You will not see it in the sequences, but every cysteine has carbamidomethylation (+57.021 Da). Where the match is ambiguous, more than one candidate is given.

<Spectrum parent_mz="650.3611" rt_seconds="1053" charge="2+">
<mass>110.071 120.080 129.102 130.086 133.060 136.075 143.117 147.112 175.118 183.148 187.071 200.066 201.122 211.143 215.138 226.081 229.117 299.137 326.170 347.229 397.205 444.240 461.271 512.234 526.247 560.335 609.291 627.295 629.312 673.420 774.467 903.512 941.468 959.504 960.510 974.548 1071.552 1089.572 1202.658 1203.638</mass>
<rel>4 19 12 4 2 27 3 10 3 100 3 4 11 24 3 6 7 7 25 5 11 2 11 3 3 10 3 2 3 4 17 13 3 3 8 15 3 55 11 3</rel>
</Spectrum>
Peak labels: a2 183.148; y10 1089.572; b3 326.170; b2 211.143; y7 774.467; y9 974.548; y8 903.512; y1-H2O 129.102; y11 1202.658; b4 397.205; int SL 201.122; y4 461.271; y5 560.335; y1 147.112; int ID 229.117; y3 347.229; y1-NH3 130.086; y6 673.420; b6-H2O 609.291; int DA 187.071; b5 526.247; y10-H2O 1071.552; int TI 215.138; y4-NH3 444.240; b6 627.295
Plausible peptides: {"PIDAETIVNSLK": 0.99}
Mods: none
Formula: C57H98N14O20
Monoisotopic mass: 1298.7082 Da
Intensity explained: 79%
Cleavages seen: 10 of 11
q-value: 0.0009
Source protein: Pyruvate dehydrogenase E1 component subunit beta, mitochondrial (pdhB, Q86HX0)
Residues the ladder does not order: S10-L11

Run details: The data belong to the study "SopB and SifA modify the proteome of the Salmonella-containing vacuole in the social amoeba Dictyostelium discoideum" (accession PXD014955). Organisms in this study: Dictyostelium discoideum and Salmonella enterica subsp. enterica serovar Typhimurium str. 14028S. Recorded for this sample: fraction: gel slice 7. Digest: trypsin. Instrument used: Q Exactive. Fragmentation used: HCD.